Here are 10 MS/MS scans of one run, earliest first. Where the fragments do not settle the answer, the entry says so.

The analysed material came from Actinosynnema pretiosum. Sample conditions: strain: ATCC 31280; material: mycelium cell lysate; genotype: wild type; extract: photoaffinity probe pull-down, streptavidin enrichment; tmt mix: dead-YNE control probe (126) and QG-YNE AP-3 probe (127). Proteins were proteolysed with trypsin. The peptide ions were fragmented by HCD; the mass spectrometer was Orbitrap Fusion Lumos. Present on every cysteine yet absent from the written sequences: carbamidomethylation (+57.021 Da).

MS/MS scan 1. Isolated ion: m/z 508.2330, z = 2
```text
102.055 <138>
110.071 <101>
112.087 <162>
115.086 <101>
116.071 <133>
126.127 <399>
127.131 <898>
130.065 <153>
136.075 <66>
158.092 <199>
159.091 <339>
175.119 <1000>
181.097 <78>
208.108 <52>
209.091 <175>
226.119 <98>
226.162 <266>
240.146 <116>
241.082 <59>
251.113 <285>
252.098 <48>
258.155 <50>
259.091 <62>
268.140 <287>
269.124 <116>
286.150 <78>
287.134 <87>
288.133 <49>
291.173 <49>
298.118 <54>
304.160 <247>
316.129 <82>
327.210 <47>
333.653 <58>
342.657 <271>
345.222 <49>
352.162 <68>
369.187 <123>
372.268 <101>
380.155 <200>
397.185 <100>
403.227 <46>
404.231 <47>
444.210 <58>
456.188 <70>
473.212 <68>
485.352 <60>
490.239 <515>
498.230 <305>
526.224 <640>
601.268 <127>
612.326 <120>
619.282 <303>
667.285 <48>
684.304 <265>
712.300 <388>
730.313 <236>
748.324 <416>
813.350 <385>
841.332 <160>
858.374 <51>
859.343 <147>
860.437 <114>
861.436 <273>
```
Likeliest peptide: (pyro)-QREEWER
Conf.: very strong, 99%
Molecular formula: C43H62N14O15 | Monoisotopic mass: 1014.4519 Da | Share of listed intensity explained: 58% | Bonds covered: 5 of 6 | Protein: Small ribosomal subunit protein bS1 (rpsA, A0AA45L4V4)
What each peak is:
m/z 102.055: imm. E
m/z 112.087: imm. R-17
m/z 158.092: y1-17
m/z 159.091: imm. W
m/z 175.119: y1
m/z 240.146: a2
m/z 241.082: internal-EE-18
m/z 251.113: b2-17
m/z 259.091: internal-EE
m/z 268.140: b2
m/z 286.150: y2-18
m/z 287.134: y2-17
m/z 288.133: internal-EW-28
m/z 298.118: internal-EW-18
m/z 304.160: y2
m/z 316.129: internal-EW
m/z 369.187: a3
m/z 380.155: b3-17
m/z 397.185: b3
m/z 473.212: y3-17
m/z 490.239: y3
m/z 498.230: a4
m/z 526.224: b4
m/z 601.268: y4-18
m/z 619.282: y4
m/z 684.304: a5
m/z 712.300: b5
m/z 730.313: y5-18
m/z 748.324: y5

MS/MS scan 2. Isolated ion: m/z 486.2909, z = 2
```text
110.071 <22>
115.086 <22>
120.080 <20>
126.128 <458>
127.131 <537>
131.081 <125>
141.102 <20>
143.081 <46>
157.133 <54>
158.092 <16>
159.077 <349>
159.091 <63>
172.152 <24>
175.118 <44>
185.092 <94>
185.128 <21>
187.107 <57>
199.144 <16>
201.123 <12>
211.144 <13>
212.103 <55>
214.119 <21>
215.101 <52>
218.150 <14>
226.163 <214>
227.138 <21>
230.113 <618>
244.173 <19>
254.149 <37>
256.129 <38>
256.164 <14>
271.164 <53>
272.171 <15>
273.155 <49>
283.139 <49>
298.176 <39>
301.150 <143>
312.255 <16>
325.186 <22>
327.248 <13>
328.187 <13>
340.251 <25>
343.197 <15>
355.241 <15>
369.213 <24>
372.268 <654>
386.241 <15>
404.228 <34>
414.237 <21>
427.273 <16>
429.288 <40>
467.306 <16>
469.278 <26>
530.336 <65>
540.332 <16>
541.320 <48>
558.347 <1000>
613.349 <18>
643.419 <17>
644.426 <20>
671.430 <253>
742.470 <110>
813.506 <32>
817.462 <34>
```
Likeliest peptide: GTAALLGGRR
Conf.: very strong, 99%
Molecular formula: C40H74N16O12 | Monoisotopic mass: 970.5672 Da | Share of listed intensity explained: 52% | Bonds covered: 5 of 9 | Protein: Lycopene cyclase domain-containing protein (KCV87_01250, A0AA45L7Q9)
What each peak is:
m/z 115.086: internal-AA-28
m/z 131.081: a2
m/z 143.081: internal-AA
m/z 157.133: internal-AL-28
m/z 158.092: y1-17
m/z 159.077: b2
m/z 175.118: y1
m/z 185.128: internal-AL
m/z 212.103: b3-18
m/z 230.113: b3
m/z 256.164: internal-AAL
m/z 271.164: y5-17^2
m/z 273.155: a4
m/z 283.139: b4-18
m/z 301.150: b4
m/z 386.241: a5
m/z 414.237: b5
m/z 541.320: y5-17
m/z 558.347: y5
m/z 671.430: y6
m/z 742.470: y7
m/z 813.506: y8

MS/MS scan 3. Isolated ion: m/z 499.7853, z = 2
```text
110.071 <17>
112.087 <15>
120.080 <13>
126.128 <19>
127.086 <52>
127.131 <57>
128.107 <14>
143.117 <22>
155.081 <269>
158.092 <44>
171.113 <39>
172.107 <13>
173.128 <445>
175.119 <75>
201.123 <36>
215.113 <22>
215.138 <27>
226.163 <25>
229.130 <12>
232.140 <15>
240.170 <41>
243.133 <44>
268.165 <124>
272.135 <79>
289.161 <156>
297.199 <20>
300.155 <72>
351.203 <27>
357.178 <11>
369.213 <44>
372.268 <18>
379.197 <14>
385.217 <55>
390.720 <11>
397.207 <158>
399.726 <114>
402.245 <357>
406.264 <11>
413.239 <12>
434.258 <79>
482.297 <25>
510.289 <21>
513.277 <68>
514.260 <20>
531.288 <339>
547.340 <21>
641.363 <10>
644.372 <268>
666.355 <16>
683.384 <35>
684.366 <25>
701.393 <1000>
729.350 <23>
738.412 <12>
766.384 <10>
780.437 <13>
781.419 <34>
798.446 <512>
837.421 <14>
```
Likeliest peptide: SLPGLEIGGR
Conf.: very strong, 99%
Molecular formula: C43H75N13O14 | Monoisotopic mass: 997.5556 Da | Share of listed intensity explained: 90% | Bonds covered: 8 of 9 | Protein: Dihydrolipoyl dehydrogenase (lpdA, A0AA45LC15)
What each peak is:
m/z 112.087: imm. R-17
m/z 127.086: internal-PG-28
m/z 143.117: internal-GL-28
m/z 155.081: internal-PG
m/z 158.092: y1-17
m/z 171.113: internal-GL
m/z 173.128: a2
m/z 175.119: y1
m/z 201.123: b2
m/z 215.113: y2-17
m/z 215.138: internal-LE-28
m/z 232.140: y2
m/z 243.133: internal-LE
m/z 268.165: internal-LPG
m/z 272.135: y3-17
m/z 289.161: y3
m/z 300.155: internal-GLE
m/z 351.203: y7^2
m/z 357.178: internal-EIGG
m/z 385.217: y4-17
m/z 390.720: y8-18^2
m/z 397.207: internal-PGLE
m/z 399.726: y8^2
m/z 402.245: y4
m/z 413.239: internal-GLEI
m/z 510.289: internal-PGLEI
m/z 513.277: y5-18
m/z 514.260: y5-17
m/z 531.288: y5
m/z 644.372: y6
m/z 683.384: y7-18
m/z 684.366: y7-17
m/z 701.393: y7
m/z 780.437: y8-18
m/z 781.419: y8-17
m/z 798.446: y8

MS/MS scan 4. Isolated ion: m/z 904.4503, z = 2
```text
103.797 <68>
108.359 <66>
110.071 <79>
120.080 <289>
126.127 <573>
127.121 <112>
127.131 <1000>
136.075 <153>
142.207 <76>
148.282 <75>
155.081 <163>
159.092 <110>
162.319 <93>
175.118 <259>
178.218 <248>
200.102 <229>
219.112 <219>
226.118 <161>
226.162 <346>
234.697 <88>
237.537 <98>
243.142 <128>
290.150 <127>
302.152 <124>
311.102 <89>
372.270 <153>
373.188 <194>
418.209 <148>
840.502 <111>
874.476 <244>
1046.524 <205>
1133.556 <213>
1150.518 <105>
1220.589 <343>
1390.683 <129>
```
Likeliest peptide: AGAFAAVSSGDNSNIISAR
Conf.: strong, 90%
Molecular formula: C75H122N24O28 | Monoisotopic mass: 1806.8860 Da | Share of listed intensity explained: 32% | Bonds covered: 7 of 18 | Protein: Trk system potassium uptake protein TrkA (KCV87_12850, A0AA45LAS7)
What each peak is:
m/z 120.080: imm. F
m/z 175.118: y1
m/z 200.102: b3
m/z 290.150: internal-AFA
m/z 418.209: b5
m/z 874.476: y8
m/z 1046.524: y10
m/z 1133.556: y11
m/z 1220.589: y12
m/z 1390.683: y14

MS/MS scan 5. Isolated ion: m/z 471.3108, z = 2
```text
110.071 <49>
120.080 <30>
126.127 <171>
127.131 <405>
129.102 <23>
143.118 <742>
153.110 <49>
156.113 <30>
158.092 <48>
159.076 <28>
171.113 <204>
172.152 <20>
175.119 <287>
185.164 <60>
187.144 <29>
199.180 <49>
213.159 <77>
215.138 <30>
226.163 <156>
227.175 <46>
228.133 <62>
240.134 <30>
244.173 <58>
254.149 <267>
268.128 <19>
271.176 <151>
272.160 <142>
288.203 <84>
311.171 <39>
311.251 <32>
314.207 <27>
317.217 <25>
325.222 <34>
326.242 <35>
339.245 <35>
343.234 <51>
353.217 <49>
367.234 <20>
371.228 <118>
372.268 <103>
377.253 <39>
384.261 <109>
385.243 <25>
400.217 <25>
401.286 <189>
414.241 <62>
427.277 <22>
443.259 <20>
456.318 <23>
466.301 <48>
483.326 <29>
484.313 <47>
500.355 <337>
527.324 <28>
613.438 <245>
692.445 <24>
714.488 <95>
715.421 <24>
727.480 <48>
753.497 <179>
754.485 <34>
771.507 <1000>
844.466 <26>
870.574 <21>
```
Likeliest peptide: AVGTLVLLR
Conf.: very strong, 99%
Molecular formula: C43H80N12O11 | Monoisotopic mass: 940.6070 Da | Share of listed intensity explained: 73% | Bonds covered: 8 of 8 | Protein: 2,3-bisphosphoglycerate-dependent phosphoglycerate mutase (gpmA, A0AA45R278)
What each peak is:
m/z 143.118: a2
m/z 158.092: y1-17
m/z 159.076: internal-GT
m/z 171.113: b2
m/z 175.119: y1
m/z 185.164: internal-LV-28
m/z 187.144: internal-TL-28
m/z 199.180: internal-LL-28
m/z 213.159: internal-LV
m/z 215.138: internal-TL
m/z 227.175: internal-LL
m/z 228.133: b3
m/z 254.149: internal-GTL-18
m/z 271.176: y2-17
m/z 272.160: internal-GTL
m/z 288.203: y2
m/z 311.171: b4-18
m/z 314.207: internal-TLV
m/z 326.242: internal-LVL
m/z 371.228: internal-VGTL
m/z 377.253: y7-18^2
m/z 384.261: y3-17
m/z 401.286: y3
m/z 427.277: y8-17^2
m/z 483.326: y4-17
m/z 500.355: y4
m/z 613.438: y5
m/z 714.488: y6
m/z 753.497: y7-18
m/z 754.485: y7-17
m/z 771.507: y7
m/z 870.574: y8

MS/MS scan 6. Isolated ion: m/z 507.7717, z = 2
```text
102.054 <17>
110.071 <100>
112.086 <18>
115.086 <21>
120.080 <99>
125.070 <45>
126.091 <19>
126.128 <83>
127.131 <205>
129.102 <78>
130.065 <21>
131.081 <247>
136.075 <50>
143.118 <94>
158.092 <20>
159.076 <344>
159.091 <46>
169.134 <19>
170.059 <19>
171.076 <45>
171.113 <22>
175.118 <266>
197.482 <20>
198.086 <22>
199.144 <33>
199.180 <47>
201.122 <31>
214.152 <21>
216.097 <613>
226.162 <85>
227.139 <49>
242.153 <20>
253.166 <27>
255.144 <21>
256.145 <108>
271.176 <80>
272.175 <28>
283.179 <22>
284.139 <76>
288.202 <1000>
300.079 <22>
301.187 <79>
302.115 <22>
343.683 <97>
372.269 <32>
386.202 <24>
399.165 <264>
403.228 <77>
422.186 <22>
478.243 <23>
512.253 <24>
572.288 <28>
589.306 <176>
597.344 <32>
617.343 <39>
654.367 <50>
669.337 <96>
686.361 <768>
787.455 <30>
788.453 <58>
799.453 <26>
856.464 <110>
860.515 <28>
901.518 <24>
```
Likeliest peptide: SAGLPWDLR
Conf.: very strong, 99%
Molecular formula: C46H71N13O13 | Monoisotopic mass: 1013.5294 Da | Share of listed intensity explained: 73% | Bonds covered: 7 of 8 | Protein: NADH-quinone oxidoreductase subunit D (nuoD, A0AA45R265)
What each peak is:
m/z 112.086: imm. R-17
m/z 131.081: a2
m/z 143.118: internal-GL-28
m/z 158.092: y1-17
m/z 159.076: b2
m/z 159.091: imm. W
m/z 171.113: internal-GL
m/z 175.118: y1
m/z 198.086: b3-18
m/z 216.097: b3
m/z 256.145: internal-PW-28
m/z 271.176: y2-17
m/z 284.139: internal-PW
m/z 288.202: y2
m/z 302.115: internal-WD
m/z 343.683: y5^2
m/z 386.202: y3-17
m/z 399.165: internal-PWD
m/z 403.228: y3
m/z 512.253: internal-LPWD
m/z 589.306: y4
m/z 669.337: y5-17
m/z 686.361: y5
m/z 856.464: y7

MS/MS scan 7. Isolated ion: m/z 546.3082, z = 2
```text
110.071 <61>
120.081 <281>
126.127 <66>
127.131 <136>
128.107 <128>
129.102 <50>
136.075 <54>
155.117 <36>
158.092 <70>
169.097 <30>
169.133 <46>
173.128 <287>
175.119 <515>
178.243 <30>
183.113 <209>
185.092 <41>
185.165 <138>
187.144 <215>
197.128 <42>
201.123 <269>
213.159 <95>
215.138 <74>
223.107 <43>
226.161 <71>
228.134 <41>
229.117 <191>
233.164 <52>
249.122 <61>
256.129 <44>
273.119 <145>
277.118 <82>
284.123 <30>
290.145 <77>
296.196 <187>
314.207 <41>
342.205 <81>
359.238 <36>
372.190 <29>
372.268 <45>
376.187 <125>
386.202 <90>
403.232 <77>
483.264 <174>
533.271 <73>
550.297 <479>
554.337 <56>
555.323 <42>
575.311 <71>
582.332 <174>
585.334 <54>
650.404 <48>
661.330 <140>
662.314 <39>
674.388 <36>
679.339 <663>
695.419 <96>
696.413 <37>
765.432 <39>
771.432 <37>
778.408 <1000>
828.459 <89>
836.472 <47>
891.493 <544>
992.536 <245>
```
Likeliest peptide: VTIVEFLDR
Conf.: very strong, 99%
Molecular formula: C50H82N12O15 | Monoisotopic mass: 1090.6023 Da | Share of listed intensity explained: 75% | Bonds covered: 8 of 8 | Protein: Dihydrolipoyl dehydrogenase (lpdA, A0AA45L3N3)
What each peak is:
m/z 120.081: imm. F
m/z 158.092: y1-17
m/z 173.128: a2
m/z 175.119: y1
m/z 183.113: b2-18
m/z 185.165: internal-IV-28
m/z 187.144: internal-TI-28
m/z 197.128: internal-TI-18
m/z 201.123: b2
m/z 213.159: internal-IV
m/z 215.138: internal-TI
m/z 229.117: internal-VE
m/z 249.122: internal-EF-28
m/z 273.119: y2-17
m/z 277.118: internal-EF
m/z 290.145: y2
m/z 296.196: b3-18
m/z 314.207: b3
m/z 376.187: internal-VEF
m/z 386.202: y3-17
m/z 403.232: y3
m/z 533.271: y4-17
m/z 550.297: y4
m/z 661.330: y5-18
m/z 662.314: y5-17
m/z 679.339: y5
m/z 778.408: y6
m/z 891.493: y7
m/z 992.536: y8

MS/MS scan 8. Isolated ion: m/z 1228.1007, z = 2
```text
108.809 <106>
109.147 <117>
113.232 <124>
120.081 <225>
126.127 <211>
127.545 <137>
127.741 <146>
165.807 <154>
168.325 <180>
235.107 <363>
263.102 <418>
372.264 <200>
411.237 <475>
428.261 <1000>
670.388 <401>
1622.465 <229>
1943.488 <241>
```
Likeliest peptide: DFFYGLRPGEEYPVDLEPGVR
Conf.: weak, 60%
What each peak is:
m/z 120.081: imm. F
m/z 235.107: a2
m/z 263.102: b2
m/z 411.237: y4-17
m/z 428.261: y4
m/z 670.388: y6

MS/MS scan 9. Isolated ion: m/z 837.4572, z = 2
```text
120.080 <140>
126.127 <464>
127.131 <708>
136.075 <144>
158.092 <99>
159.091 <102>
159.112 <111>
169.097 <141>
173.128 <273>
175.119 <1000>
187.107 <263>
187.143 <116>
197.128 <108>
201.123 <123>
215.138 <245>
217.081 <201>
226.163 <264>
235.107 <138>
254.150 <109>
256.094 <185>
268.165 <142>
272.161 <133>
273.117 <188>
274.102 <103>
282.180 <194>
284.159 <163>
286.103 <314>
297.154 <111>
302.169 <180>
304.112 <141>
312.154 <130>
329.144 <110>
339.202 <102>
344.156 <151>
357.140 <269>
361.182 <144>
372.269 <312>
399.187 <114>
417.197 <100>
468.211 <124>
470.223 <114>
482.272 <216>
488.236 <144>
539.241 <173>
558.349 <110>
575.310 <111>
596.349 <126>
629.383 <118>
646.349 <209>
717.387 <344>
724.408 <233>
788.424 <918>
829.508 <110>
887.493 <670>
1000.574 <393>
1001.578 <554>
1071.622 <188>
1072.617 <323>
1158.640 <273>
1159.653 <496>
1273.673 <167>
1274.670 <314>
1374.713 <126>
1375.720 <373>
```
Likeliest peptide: VSITDSALVAAATLADR
Conf.: very strong, 99%
Molecular formula: C71H124N20O26 | Monoisotopic mass: 1672.8996 Da | Share of listed intensity explained: 48% | Bonds covered: 13 of 16 | Protein: ATP-dependent Clp protease ATP-binding subunit (KCV87_18850, A0AA45R1E7)
What each peak is:
m/z 158.092: y1-17
m/z 159.112: a2
m/z 169.097: b2-18
m/z 175.119: y1
m/z 187.107: b2
m/z 254.150: internal-SAL-18
m/z 256.094: internal-DSA-18
m/z 272.161: internal-SAL
m/z 273.117: y2-17
m/z 274.102: internal-DSA
m/z 282.180: b3-18
m/z 284.159: internal-SIT-18
m/z 286.103: internal-TDS-18
m/z 302.169: internal-SIT
m/z 304.112: internal-TDS
m/z 344.156: y3-17
m/z 361.182: y3
m/z 417.197: internal-SITD
m/z 575.310: y5
m/z 646.349: y6
m/z 717.387: y7
m/z 788.424: y8
m/z 887.493: y9
m/z 1000.574: y10
m/z 1071.622: y11
m/z 1158.640: y12
m/z 1273.673: y13
m/z 1374.713: y14

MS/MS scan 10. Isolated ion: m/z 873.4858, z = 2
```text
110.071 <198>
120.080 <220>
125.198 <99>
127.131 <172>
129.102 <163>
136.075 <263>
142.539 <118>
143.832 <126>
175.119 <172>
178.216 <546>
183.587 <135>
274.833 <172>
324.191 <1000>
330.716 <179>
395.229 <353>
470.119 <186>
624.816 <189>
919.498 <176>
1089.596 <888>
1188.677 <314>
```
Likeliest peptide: (pyro)-QLVAYVGLENFLAGLR
Conf.: strong, 90%
Molecular formula: C82H128N20O22 | Monoisotopic mass: 1744.9512 Da | Share of listed intensity explained: 60% | Bonds covered: 6 of 15 | Protein: Aminopeptidase N (pepN, A0AA45LBF1)
What each peak is:
m/z 120.080: imm. F
m/z 136.075: imm. Y
m/z 175.119: y1
m/z 324.191: b3
m/z 395.229: b4
m/z 919.498: y8
m/z 1089.596: y10
m/z 1188.677: y11